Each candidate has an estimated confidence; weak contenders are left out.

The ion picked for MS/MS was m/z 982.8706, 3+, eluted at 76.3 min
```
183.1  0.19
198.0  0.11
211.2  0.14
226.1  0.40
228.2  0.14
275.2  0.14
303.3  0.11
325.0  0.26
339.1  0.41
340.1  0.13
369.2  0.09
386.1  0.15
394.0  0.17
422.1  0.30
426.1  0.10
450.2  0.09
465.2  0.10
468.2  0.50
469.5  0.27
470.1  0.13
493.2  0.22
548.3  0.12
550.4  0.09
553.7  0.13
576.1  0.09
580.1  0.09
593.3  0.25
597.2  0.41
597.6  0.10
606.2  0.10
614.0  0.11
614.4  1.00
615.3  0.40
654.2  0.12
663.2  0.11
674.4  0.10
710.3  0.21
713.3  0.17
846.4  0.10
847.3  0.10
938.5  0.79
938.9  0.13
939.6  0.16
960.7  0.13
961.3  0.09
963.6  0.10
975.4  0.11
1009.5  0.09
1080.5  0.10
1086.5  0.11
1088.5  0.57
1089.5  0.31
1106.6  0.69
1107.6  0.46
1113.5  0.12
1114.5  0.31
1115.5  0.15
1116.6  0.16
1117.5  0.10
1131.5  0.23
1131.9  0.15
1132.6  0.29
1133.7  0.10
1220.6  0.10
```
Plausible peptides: no peptide assigned
Precursor neutral mass: 2945.590 Da

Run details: The sample was digested using trypsin. Ions fragmented via HCD. Low-resolution MS/MS; allow 0.5 m/z on fragment masses.